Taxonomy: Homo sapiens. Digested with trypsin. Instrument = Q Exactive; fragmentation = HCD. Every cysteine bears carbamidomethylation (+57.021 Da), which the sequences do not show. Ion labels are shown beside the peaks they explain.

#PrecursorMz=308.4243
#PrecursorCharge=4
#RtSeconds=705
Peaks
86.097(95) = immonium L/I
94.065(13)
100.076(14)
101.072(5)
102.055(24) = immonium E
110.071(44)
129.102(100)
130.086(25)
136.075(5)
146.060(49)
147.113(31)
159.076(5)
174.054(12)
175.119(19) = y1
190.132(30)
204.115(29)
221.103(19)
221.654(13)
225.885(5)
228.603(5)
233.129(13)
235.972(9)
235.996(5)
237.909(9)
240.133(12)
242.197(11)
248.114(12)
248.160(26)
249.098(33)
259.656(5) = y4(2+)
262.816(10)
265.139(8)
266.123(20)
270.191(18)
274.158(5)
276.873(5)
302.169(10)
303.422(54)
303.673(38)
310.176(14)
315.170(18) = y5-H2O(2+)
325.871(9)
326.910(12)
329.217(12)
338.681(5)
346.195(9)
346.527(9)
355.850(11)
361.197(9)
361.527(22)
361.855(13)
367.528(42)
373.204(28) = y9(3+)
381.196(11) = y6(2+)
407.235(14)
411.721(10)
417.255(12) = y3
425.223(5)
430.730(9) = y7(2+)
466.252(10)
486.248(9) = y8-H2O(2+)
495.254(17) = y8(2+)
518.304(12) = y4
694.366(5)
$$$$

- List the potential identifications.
  1. IKEVNETNKR | 0.99

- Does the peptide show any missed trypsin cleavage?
  Total missed: 2 (after K2 and K9).

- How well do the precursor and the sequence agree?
  Using the theoretical m/z of 308.4255, one obtains an error of -3.8 ppm.

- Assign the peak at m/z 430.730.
  The peak at m/z 430.730 is the ion y7(2+), which here means the last 7 residues (VNETNKR), charge 2+.

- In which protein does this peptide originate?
  E3 ubiquitin-protein ligase TRIM33 (TRIM33, Q9UPN9), residues 348 to 357.